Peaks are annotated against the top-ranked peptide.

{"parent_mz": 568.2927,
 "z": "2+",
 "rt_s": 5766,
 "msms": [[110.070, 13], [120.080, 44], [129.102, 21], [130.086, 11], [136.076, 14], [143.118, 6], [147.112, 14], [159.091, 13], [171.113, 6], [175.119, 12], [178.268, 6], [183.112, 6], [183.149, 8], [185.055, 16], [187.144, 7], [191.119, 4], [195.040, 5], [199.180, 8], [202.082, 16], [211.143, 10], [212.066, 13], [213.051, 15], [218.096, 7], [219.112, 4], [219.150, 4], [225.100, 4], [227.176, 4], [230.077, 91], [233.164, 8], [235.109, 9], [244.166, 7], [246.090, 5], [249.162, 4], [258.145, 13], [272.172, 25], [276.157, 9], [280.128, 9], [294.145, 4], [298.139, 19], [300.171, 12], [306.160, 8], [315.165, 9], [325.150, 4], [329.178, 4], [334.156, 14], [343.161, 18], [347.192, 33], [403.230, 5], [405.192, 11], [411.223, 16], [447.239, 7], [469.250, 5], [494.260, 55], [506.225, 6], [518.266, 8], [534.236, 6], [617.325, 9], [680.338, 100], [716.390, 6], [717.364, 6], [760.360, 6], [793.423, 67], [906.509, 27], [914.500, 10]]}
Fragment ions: 147.112 y1 +K, 276.157 y2 +E, 347.192 y3 +A, 494.260 y4 +F, 680.338 y5 +W, 793.423 y6 +L, 906.509 y7 +L, 230.077 b2 +DN, 343.161 b3 +L, 129.102 y1-H2O, 130.086 y1-NH3, 258.145 y2-H2O, 329.178 y3-H2O, 212.066 b2-H2O, 213.051 b2-NH3, 325.150 b3-H2O, 202.082 a2, 315.165 a3, 191.119 internal FA-CO, 199.180 internal LL-CO, 219.112 internal FA, 227.176 internal LL, 300.171 internal LW, 306.160 internal WF-CO, 334.156 internal WF, 405.192 internal WFA, 447.239 internal LWF, 534.236 internal WFAE, 120.080 imm F, 159.091 imm W
Candidate: DNLLWFAEK
ID confidence: confident, 99%
Close rivals: none close
Mods: none
Chemical formula: C54H78N12O15
Calculated monoisotopic mass: 1134.5710 Da
Error: -0.1 ppm
Cleavages seen: 7 of 8
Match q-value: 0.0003
Stretches of unproven order: D1-N2

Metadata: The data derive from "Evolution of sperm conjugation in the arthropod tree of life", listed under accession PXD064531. Sample details: organism: Cuerna striata; material: spermatostyles (pooled from several males); extract: SDS-PAGE gel slice, in-gel tryptic digest; fraction: gel slice 3. Protease for the digest: trypsin. The instrument was Orbitrap Fusion Lumos.